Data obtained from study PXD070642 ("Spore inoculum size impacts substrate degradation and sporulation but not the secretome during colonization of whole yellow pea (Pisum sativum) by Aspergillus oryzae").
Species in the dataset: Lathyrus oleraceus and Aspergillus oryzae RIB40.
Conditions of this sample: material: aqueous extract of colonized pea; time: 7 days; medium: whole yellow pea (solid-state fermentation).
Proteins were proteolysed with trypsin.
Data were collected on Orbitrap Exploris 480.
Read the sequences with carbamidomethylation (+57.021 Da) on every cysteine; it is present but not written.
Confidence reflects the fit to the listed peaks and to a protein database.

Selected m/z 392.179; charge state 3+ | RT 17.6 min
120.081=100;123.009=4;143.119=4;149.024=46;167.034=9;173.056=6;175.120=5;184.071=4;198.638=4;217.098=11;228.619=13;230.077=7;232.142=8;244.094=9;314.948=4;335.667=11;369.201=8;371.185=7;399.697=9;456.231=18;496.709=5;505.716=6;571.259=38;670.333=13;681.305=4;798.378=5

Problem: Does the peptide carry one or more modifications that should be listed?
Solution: Negative.

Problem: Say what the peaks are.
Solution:
mz,ion
120.081,imm(F)
173.056,internal DG
175.120,y(1)
228.619,y(4)^2+
230.077,internal ND
232.142,y(2)
244.094,internal DGA
335.667,y(6)^2+
369.201,y(3)
371.185,y(7)^2+
399.697,y(8)^2+
456.231,y(4)
505.716,y(10)-NH3^2+
571.259,y(5)
670.333,y(6)
798.378,y(8)

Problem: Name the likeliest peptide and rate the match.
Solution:
1) FNDGAVDSHGR (high)

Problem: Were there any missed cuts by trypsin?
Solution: None.

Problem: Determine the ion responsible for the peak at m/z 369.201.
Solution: You are looking at y(3) at m/z 369.201, which corresponds to the last 3 residues (HGR), charge 1+.